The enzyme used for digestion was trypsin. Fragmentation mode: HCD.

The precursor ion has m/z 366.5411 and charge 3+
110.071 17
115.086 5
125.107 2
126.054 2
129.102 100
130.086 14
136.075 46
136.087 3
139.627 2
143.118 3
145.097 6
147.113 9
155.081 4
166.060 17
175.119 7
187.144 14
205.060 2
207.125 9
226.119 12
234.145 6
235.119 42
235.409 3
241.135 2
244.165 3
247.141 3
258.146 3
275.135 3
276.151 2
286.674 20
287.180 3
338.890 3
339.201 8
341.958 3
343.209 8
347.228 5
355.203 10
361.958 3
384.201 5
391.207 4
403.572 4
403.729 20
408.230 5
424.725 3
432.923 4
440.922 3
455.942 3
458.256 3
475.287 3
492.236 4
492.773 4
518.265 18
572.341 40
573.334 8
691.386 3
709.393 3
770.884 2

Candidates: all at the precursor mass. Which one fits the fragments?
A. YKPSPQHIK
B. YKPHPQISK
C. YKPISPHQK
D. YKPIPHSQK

The answer is YKPHPQISK, option B.

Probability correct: 99%
Interpreted peaks: H immonium at 110.071; y1-18 at 129.102; y1-17 at 130.086; Y immonium at 136.075; y1 at 147.113; y2 at 234.145; b2-17 at 275.135; y5^2 at 286.674; int. PQI at 339.201; y3 at 347.228; y6^2 at 355.203; y7^2 at 403.729; y4-17 at 458.256; y4 at 475.287; y5 at 572.341; y6-18 at 691.386; y6 at 709.393